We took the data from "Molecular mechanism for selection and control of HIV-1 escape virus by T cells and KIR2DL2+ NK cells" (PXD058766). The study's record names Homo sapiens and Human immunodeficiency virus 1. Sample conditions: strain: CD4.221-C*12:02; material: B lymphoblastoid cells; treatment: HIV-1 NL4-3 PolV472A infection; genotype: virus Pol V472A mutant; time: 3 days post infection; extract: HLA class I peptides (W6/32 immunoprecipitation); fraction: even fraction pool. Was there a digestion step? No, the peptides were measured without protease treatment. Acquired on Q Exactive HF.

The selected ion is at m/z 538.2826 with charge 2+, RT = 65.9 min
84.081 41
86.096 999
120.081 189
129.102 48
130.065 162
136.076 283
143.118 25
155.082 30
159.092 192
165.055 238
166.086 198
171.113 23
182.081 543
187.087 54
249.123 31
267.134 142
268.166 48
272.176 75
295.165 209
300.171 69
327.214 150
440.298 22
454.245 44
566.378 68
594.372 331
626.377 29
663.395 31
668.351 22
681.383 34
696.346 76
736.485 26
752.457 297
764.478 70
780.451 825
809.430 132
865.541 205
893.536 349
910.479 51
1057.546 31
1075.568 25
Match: YARASFLTF
Est. probability: 0.90
Next best: n/a
Modified residues: none | Molecular formula: C52H74N12O13 | Explained intensity: 33% | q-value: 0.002 | Source protein: Solute carrier family 12 member 9 (SLC12A9, Q9BXP2) | Taxon: Homo sapiens
Ion assignments:
166.09 → y1
267.13 → y2
696.35 → b6
809.43 → b7
910.48 → b8
249.12 → y2-H2O
668.35 → a6
86.10 → imm. L/I
120.08 → imm. F
136.08 → imm. Y
Likely interfering peptide: VARPGLWLY, charge 2, m/z 537.81; its peaks: b2 171.11, y1 182.08, y2 295.17, b3 327.21, b6 594.37, b7 780.45, b8 893.54